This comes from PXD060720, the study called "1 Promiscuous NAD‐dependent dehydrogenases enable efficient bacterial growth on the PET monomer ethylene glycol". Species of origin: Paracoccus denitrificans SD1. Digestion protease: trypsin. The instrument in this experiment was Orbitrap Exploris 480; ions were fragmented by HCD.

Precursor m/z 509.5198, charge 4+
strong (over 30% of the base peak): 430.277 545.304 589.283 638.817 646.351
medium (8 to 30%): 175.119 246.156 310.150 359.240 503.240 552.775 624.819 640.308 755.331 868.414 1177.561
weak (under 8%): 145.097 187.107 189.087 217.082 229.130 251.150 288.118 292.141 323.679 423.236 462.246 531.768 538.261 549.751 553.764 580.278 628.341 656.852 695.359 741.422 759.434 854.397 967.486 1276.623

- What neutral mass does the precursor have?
  The neutral mass is 2034.050 Da, from (m/z − 1.00728) × 4.

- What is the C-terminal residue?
  The residue is arginine (R).

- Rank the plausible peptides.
  ATHLN[Deamidated]GRPVDDVLTDAIAR [98%]

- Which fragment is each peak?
  b11++ = 589.283 | y6+ = 646.351 | b12++ = 638.817 | y5+ = 545.304 | y4+ = 430.277 | y3+ = 359.240 | y2+ = 246.156 | b3+ = 310.150 | y1+ = 175.119 | b11+ = 1177.561 | int TD = 217.082 | b11-H2O++ = 580.278 | b4+ = 423.236 | b13++ = 695.359 | b5+ = 538.261 | y2-NH3+ = 229.130 | y7+ = 759.434 | b10++ = 531.768 | y7-H2O+ = 741.422 | y6-H2O+ = 628.341 | b3-H2O+ = 292.141 | int TDA = 288.118 | b12+ = 1276.623 | a2+ = 145.097 | int HL = 251.150 | int TD-CO = 189.087 | y6++ = 323.679

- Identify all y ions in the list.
  y1, y2, y3, y4, y5, y6 and y7.